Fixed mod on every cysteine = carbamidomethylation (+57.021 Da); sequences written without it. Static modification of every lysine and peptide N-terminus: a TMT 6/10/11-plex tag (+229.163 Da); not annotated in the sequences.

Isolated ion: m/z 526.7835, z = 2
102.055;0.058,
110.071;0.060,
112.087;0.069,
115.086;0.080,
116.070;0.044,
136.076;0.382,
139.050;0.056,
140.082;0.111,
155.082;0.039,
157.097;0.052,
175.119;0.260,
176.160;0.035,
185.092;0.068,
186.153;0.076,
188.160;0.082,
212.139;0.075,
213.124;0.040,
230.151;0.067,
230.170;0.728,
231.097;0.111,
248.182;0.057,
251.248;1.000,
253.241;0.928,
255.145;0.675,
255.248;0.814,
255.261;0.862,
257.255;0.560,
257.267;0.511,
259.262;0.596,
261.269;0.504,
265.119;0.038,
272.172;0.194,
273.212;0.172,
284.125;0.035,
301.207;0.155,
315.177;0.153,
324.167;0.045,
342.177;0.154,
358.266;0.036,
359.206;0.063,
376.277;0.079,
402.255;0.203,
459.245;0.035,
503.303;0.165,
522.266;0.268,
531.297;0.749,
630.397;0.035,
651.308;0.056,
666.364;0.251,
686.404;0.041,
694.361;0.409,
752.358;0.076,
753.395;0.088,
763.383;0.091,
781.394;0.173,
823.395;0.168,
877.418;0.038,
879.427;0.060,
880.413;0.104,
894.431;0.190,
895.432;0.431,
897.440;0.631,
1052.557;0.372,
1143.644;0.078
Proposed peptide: ATEYSPR
Est. probability: 0.99
Formula: C43[13C]4H74N11[15N]O15 | Calculated monoisotopic mass: 1051.5501 Da | Share of listed intensity explained: 39% | Cleavages seen: 6 of 6 | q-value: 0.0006 | Protein match: Holocytochrome c-type synthase (MGAL_10B008283, A0A8B6BJJ8) | Species: Mytilus galloprovincialis | Residues the ladder does not order: none
Peak assignments: b3 (531.297), cleaved tag (230.170), y2-NH3 (255.145), b4 (694.361), immonium Y (136.076), prec (1052.557), y4 (522.266), y1 (175.119), a4 (666.364), b2 (402.255), y2 (272.172), b5 (781.394), a1 (273.212), a3 (503.303), b1 (301.207), y3-NH3 (342.177), b5-H2O (763.383), a5 (753.395), y6 (752.358), immonium R-NH3 (112.087), y3 (359.206), immonium E (102.055), y5 (651.308)

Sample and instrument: organism=Mytilus galloprovincialis. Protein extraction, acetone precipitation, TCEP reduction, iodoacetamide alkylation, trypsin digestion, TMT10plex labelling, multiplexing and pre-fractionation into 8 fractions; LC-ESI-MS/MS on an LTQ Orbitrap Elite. Sample conditions: material: oocytes; multiplexed conditions: seawater control, DMSO 1.5 M, ethylene glycol 1.5 M, each cryoprotectant with flash freezing or monitored slow freezing; fraction: 2. Enzyme: trypsin. Which instrument? LTQ Orbitrap Elite.